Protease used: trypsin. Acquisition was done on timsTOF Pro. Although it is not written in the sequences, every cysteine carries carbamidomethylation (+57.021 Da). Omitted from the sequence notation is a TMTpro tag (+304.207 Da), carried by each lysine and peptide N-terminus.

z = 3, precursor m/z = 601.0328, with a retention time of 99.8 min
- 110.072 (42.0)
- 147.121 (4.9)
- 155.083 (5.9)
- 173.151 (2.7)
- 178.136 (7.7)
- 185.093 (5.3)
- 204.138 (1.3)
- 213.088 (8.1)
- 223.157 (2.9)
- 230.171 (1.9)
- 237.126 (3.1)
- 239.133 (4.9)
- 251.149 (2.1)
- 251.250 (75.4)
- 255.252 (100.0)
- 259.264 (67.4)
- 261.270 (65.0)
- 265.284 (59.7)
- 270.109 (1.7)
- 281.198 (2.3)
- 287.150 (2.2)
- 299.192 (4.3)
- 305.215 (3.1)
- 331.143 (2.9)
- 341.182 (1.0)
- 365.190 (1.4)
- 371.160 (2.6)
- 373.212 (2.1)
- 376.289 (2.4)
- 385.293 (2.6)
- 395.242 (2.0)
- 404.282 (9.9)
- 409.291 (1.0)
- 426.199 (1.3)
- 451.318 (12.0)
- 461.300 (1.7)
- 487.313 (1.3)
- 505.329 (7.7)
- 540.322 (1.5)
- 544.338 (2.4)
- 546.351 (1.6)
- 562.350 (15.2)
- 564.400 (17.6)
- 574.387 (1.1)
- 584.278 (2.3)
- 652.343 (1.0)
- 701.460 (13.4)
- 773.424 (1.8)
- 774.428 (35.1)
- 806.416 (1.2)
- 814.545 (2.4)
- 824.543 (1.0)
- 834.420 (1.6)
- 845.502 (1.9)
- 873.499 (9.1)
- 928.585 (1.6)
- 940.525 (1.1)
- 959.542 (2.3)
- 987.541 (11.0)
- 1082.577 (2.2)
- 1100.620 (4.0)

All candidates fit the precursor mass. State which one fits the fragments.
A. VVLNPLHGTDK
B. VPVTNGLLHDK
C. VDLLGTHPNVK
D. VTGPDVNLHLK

Choice D, VTGPDVNLHLK. Looking at matched b and y ions, we get 2 for A, 4 for B, 2 for C and 12 for D.

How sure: 99%
Peak labels: 110.07 -> imm(H), 270.11 -> int. GPD, 305.22 -> tag ion, 365.19 -> int. NLH, 376.29 -> a1, 404.28 -> b1, 426.20 -> int. PDVN, 451.32 -> y1, 487.31 -> b2-H2O, 505.33 -> b2, 544.34 -> b3-H2O, 562.35 -> b3, 564.40 -> y2, 701.46 -> y3, 774.43 -> b5, 814.55 -> y4, 845.50 -> a6, 873.50 -> b6, 928.59 -> y5, 959.54 -> a7, 987.54 -> b7, 1100.62 -> b8